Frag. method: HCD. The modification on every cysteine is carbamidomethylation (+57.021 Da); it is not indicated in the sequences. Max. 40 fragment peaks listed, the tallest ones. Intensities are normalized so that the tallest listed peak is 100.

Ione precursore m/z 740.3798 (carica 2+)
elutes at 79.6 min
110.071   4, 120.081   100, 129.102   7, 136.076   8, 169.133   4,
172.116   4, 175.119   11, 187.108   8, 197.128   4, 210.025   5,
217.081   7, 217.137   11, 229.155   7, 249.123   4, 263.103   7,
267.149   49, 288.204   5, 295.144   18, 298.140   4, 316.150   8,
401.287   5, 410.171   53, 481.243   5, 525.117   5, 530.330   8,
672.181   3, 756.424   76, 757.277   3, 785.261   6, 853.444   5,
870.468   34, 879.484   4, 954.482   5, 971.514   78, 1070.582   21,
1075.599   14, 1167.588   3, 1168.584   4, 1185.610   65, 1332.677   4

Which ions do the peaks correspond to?
y1 = 175.119, y2 = 288.204, y3 = 401.287, y4 = 530.330, y6 = 756.424, y7 = 870.468, y8 = 971.514, y9 = 1070.582, y10 = 1185.610, y11 = 1332.677, b2 = 295.144, b3 = 410.171, y7-NH3 = 853.444, y8-NH3 = 954.482, y10-NH3 = 1168.584, a2 = 267.149, int. FN[Deamidated] = 263.103, int. N[Deamidated]VT-H2O = 298.140, int. N[Deamidated]VT = 316.150, immonium F = 120.081

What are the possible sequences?
  FFN[Deamidated]VTNPEEILR (99%)

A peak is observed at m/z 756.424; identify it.
Ion y6 is the peak at m/z 756.424: the last 6 residues (PEEILR), charge 1+.

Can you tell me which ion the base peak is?
m/z 120.081 is assigned as immonium F, that is, the immonium ion of phenylalanine.

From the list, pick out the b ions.
b2 and b3.